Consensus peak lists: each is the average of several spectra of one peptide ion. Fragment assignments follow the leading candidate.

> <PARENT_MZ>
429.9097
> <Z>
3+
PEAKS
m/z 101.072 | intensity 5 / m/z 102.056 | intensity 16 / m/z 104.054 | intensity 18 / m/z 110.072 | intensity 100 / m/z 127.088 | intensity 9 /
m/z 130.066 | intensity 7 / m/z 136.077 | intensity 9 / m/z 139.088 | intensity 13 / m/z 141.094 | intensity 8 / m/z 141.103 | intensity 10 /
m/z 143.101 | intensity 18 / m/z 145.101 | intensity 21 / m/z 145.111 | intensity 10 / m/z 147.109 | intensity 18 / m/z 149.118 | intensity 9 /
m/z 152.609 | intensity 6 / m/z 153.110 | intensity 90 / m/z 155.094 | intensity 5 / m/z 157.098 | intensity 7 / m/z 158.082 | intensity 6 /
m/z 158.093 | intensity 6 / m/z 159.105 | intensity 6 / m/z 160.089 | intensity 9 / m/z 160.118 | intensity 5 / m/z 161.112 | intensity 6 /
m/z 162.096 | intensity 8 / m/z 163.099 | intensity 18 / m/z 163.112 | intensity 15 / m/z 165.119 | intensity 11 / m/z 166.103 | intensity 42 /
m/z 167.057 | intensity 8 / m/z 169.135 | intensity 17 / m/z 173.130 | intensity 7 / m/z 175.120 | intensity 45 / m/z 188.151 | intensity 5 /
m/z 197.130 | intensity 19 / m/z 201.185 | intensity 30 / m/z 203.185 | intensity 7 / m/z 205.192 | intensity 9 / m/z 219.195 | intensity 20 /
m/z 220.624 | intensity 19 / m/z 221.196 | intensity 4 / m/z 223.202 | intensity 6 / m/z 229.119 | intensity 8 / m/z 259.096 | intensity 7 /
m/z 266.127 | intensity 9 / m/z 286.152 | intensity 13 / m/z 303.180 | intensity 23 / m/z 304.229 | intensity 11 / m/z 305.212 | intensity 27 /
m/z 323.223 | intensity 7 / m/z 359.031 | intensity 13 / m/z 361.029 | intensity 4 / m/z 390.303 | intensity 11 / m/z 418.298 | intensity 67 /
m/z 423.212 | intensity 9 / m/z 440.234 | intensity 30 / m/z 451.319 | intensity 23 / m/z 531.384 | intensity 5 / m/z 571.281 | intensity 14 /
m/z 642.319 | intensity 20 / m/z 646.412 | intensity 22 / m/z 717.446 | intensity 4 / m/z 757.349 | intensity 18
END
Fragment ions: y(1) +R at 175.120, y(2) +Q at 303.180, y(3)++ +H at 220.624, y(4) +M at 571.281, y(5) +A at 642.319, y(6) +D at 757.349, b(1) +[iTRAQ8plex]-L at 418.298, b(2) +L at 531.384, b(3) +D at 646.412, b(4) +A at 717.446, y(1)-NH3 at 158.093, y(3)-NH3 at 423.212, a(1) at 390.303, internal-LD at 229.119, internal-HQ at 266.127, imm(Q) at 101.072, imm(M) at 104.054, imm(H) at 110.072, intact tag at 305.212
Best candidate: [iTRAQ8plex]-LLDAMHQR (0.99)
Modifications: an iTRAQ 8-plex tag on the N-terminus
Cleavages seen: 7 of 7
Protein: 4-alpha-glucanotransferase (malQ, P15977)
Protein's organism: Escherichia coli
Residues the ladder does not order: none

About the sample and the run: The sample was obtained from Escherichia coli. Peptide fragmentation: HCD.